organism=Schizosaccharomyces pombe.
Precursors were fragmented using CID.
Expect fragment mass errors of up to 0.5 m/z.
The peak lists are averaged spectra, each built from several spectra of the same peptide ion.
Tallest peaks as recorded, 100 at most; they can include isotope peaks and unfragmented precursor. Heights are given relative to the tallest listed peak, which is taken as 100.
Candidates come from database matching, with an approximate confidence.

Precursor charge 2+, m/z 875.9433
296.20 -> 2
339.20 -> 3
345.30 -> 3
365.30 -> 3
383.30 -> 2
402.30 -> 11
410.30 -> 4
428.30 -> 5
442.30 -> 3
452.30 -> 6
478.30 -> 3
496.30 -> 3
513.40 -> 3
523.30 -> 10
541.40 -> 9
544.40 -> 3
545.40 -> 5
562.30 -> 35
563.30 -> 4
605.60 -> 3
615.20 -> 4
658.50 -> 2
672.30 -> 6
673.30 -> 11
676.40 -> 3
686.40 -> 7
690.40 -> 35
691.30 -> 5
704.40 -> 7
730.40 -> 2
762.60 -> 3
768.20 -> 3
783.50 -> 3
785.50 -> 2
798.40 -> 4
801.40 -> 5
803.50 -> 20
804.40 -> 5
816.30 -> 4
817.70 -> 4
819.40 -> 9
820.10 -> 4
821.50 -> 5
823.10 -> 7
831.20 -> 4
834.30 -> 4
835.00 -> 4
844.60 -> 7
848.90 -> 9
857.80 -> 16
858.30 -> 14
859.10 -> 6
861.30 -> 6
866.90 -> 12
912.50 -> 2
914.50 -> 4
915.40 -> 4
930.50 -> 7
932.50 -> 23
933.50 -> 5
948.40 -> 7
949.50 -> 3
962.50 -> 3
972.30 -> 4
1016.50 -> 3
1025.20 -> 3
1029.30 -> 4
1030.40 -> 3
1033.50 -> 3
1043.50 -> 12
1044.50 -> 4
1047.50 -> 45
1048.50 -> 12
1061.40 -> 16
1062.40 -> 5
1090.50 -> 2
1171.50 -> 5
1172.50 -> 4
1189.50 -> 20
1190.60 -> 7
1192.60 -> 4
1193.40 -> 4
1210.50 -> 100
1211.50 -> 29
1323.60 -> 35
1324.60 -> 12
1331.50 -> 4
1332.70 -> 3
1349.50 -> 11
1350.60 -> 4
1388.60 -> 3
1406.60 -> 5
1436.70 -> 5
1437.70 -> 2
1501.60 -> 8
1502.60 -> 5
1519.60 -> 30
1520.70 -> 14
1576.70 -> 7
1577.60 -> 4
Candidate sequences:
1. VGASLIYDEIQC(cam)GLGR | confident
Modified residues: carbamidomethylation on C12
Chemical formula: C75H123N21O25S
Cleavages seen: 11 of 15
Protein match: Probable acetylornithine aminotransferase, mitochondrial (arg1, O74548)
Residues: 256-271
Species: Schizosaccharomyces pombe
Ion assignments: y3 = 345.30; y4 = 402.30; y5 = 562.30; y6 = 690.40; y7 = 803.50; y8 = 932.50; y9 = 1047.50; y10 = 1210.50; y11 = 1323.60; y12 = 1436.70; b5 = 428.30; b6 = 541.40; b7 = 704.40; b8 = 819.40; b9 = 948.40; b10 = 1061.40; b11 = 1189.50; b12 = 1349.50; b13 = 1406.60; b14 = 1519.60; y6-H2O = 672.30; y6-NH3 = 673.30; y7-H2O = 785.50; y8-H2O = 914.50; y8-NH3 = 915.40; y10-H2O = 1192.60; b5-H2O = 410.30; b6-H2O = 523.30; b7-H2O = 686.40; b8-H2O = 801.40; b9-H2O = 930.50; b10-H2O = 1043.50; b11-H2O = 1171.50; b13-H2O = 1388.60; b14-H2O = 1501.60; a6 = 513.40; a7 = 676.40; precursor-H2O^2+ = 866.90; y5 iso1 = 563.30; y6 iso1 = 691.30; y7 iso1 = 804.40; y8 iso1 = 933.50; b9 iso1 = 949.50; b10-H2O iso1 = 1044.50; y9 iso1 = 1048.50; b10 iso1 = 1062.40; b11 iso1 = 1190.60; y10 iso1 = 1211.50; y11 iso1 = 1324.60; b12 iso1 = 1350.60; y12 iso1 = 1437.70; b14 iso1 = 1520.70